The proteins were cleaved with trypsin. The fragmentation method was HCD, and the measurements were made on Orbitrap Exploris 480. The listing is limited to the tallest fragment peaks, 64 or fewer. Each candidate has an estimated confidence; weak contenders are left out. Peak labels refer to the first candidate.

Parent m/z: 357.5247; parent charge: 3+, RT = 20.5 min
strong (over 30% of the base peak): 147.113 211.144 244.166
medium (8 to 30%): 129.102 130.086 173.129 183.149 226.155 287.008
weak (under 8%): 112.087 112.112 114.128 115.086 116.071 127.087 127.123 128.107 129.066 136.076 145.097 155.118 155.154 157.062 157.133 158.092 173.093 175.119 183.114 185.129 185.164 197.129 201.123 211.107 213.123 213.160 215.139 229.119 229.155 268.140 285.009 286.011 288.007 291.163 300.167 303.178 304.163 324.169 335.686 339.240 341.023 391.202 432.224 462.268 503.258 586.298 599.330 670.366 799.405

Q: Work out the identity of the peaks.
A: y1 175.119 | y4 462.268 | y5 599.330 | y5 2+ 300.167 | y6 670.366 | y6 2+ 335.686 | y7 799.405 | b2 173.093 | y1-NH3 158.092 | y5-H2O 2+ 291.163 | y7-H2O 2+ 391.202 | a2 145.097 | a3 244.166 | R-NH3 immonium 112.087

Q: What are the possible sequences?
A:
  ATVEAHSTVR (prob. 99%)

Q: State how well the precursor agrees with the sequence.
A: Against the calculated m/z of 357.5245, the error is +0.6 ppm.

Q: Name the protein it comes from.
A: Cation-transporting ATPase (A0A8R2M870), residues 285 to 294 (not unique: other genes encoding it, 1).

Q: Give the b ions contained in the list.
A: b2.

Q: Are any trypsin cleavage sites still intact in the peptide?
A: No.